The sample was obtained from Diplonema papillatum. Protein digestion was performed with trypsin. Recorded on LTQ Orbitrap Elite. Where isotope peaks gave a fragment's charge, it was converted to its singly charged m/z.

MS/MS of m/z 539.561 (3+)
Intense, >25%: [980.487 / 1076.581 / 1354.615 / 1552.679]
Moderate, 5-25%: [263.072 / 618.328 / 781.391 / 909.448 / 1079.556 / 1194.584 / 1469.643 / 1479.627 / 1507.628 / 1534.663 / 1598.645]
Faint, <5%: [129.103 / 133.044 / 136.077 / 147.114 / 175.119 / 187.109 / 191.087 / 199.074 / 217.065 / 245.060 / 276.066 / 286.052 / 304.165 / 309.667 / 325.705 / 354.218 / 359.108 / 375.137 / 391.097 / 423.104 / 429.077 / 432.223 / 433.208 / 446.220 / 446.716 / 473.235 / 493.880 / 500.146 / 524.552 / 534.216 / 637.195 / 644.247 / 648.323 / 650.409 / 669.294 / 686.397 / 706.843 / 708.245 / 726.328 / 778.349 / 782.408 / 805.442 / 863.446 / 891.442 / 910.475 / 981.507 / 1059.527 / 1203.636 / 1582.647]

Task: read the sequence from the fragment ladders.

Precursor at m/z 539.561 and 3+, hence neutral mass 1615.661 Da.

Beginning at water plus a proton (19.018), read the y ions from the C-terminus:
y1 175.119: +156.101 = R
y2 304.165: +129.046 = E
y3 433.208: +129.043 = E
y4 618.328: +185.120 = K(+57.02)
y5 781.391: +163.063 = Y
y6 909.448: +128.057 = Q
y7 980.487: +71.039 = A
y8 1079.556: +99.069 = V
y9 1194.584: +115.028 = D
y10 1354.615: +160.031 = C(+57.02)
y11 1469.643: +115.028 = D
Step from the final y ion to the whole peptide (MH+): 147.03 = M(+15.99)

Start at 1.007 (a proton) and follow the b series from the N-terminus:
b2 263.072: +262.065 = tentatively D + M(+15.99), or M + M, order unknown
b3 423.104: +160.032 = C(+57.02)
b5 637.195: +214.091 = tentatively D + V, order unknown
b6 708.245: +71.050 = A

The peptide matched here is M[Oxidation]DC[Carbamidomethyl]DVAQYK[Carbamidomethyl]EER; its mass is calculated as 1615.661 Da.

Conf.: 0.85
Matched peaks: y(1) +R = 175.119; y(2) +E = 304.165; y(3) +E = 433.208; y(4) +K[Carbamidomethyl] = 618.328; y(4) 2+ = 309.667; y(5) +Y = 781.391; y(6) +Q = 909.448; y(7) +A = 980.487; y(8) +V = 1079.556; y(9) +D = 1194.584; y(10) +C[Carbamidomethyl] = 1354.615; y(11) +D = 1469.643; b(2) +M[Oxidation]D = 263.072; b(3) +C[Carbamidomethyl] = 423.104; b(5) +DV = 637.195; b(6) +A = 708.245; y(6)-H2O = 891.442; y(6)-H2O 2+ = 446.220; y(6)-NH3 2+ = 446.716; y(10)-NH3 2+ = 669.294; y(11)-H2O 2+ = 726.328; b(2)-CH4SO = 199.074; b(2)-H2O = 245.060; int. DC[Carbamidomethyl] = 276.066; int. C[Carbamidomethyl]DV = 375.137; int. DC[Carbamidomethyl]D = 391.097; imm. C(cam) = 133.044; imm. Y = 136.077